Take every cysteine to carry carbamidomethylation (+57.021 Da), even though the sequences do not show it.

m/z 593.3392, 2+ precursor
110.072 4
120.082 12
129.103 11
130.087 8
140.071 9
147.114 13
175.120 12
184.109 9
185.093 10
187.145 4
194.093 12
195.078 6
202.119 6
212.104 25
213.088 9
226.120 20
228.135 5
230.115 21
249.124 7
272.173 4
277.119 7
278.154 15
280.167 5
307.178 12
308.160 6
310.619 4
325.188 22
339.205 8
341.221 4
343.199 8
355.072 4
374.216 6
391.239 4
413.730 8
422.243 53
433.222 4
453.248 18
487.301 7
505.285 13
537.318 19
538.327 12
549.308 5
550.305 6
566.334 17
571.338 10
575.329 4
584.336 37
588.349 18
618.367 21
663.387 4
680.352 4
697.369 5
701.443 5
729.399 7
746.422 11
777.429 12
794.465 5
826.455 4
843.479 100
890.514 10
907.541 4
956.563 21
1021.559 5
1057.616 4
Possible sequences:
  QTLPQLNIMK (confident, 99%)
Modifications: none; Explained intensity: 71%; Bonds covered: 9 of 9; From protein: Inositol polyphosphate 5-phosphatase OCRL (OCRL, Q01968); Organism: Homo sapiens; Order taken from the database: none
Peak assignments: 129.103 (y1-H2O); 130.087 (y1-NH3); 147.114 (y1); 202.119 (a2); 212.104 (b2-H2O); 213.088 (b2-NH3); 226.120 (int(PQ)); 228.135 (int(LN)); 230.115 (b2); 278.154 (y2); 325.188 (b3-H2O); 339.205 (int(LPQ)); 341.221 (int(LNI)); 343.199 (b3); 374.216 (y3-NH3); 391.239 (y3); 413.730 (y7-NH3++); 422.243 (y7++); 453.248 (int(PQLN)); 505.285 (y4); 550.305 (b5-H2O); 566.334 (int(PQLNI)); 584.336 (parent-H2O++); 618.367 (y5); 663.387 (b6-H2O); 697.369 (int(PQLNIM)); 729.399 (y6-NH3); 746.422 (y6); 777.429 (b7-H2O); 826.455 (y7-NH3); 843.479 (y7); 890.514 (b8-H2O); 956.563 (y8); 1021.559 (b9-H2O); 1057.616 (y9)

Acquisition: Taxonomy: Homo sapiens. Fragmentation type: HCD.